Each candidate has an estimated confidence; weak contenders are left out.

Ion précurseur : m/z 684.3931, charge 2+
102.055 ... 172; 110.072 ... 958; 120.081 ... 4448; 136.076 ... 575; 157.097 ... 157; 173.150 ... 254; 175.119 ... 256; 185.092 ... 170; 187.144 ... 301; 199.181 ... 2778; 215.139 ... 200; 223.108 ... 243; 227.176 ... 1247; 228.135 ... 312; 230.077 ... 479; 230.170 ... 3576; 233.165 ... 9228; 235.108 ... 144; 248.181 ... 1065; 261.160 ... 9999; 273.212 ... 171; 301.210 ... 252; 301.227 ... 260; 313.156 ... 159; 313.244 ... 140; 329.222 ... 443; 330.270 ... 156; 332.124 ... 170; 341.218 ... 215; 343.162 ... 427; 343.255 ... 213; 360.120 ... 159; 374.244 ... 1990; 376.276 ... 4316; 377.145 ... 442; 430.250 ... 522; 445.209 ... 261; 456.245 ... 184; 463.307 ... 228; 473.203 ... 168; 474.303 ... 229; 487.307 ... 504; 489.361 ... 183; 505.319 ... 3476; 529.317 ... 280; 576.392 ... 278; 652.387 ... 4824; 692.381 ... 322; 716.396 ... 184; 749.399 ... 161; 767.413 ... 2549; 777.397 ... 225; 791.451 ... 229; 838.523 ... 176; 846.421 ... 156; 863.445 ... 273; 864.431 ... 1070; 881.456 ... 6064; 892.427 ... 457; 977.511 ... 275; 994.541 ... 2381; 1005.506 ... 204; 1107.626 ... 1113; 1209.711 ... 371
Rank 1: FILINDFEK[+229.1629]
P(correct): 99%
PTMs: a TMT 6/10/11-plex tag on K9 | Calculated monoisotopic mass: 1366.7699 Da | Precursor error: +1.2 ppm | Matched intensity: 85% | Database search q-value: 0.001 | Source protein: Ribitol-5-phosphate cytidylyltransferase 1 (tarI1, Q99WW8) | Location: 40-48 | Species: Staphylococcus aureus | Precursor neutral mass: 1366.772 Da | Order not fixed by the main ion series: F1-I2
Peak assignments: 102.06 E immonium, 120.08 F immonium, 199.18 IL-CO internal, 227.18 IL internal, 228.14 IN internal, 230.08 ND internal, 230.17 cleaved tag, 233.17 a2+, 261.16 b2+, 341.22 LIN internal, 343.16 IND internal, 374.24 b3+, 376.28 y1+, 377.15 NDF internal, 456.25 LIND internal, 487.31 y2-H2O+, 505.32 y2+, 652.39 y3+, 716.40 b6+, 749.40 y4-H2O+, 767.41 y4+, 863.45 y5-H2O+, 864.43 y5-NH3+, 881.46 y5+, 977.51 y6-NH3+, 994.54 y6+, 1107.63 y7+

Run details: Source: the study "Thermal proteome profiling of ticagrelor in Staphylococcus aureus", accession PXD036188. The analysed material came from Staphylococcus aureus. Experimental condition: tmt mix: ticagrelor doses and temperatures (2D thermal proteome profiling). The digestion used trypsin. What were the spectra measured on? Q Exactive.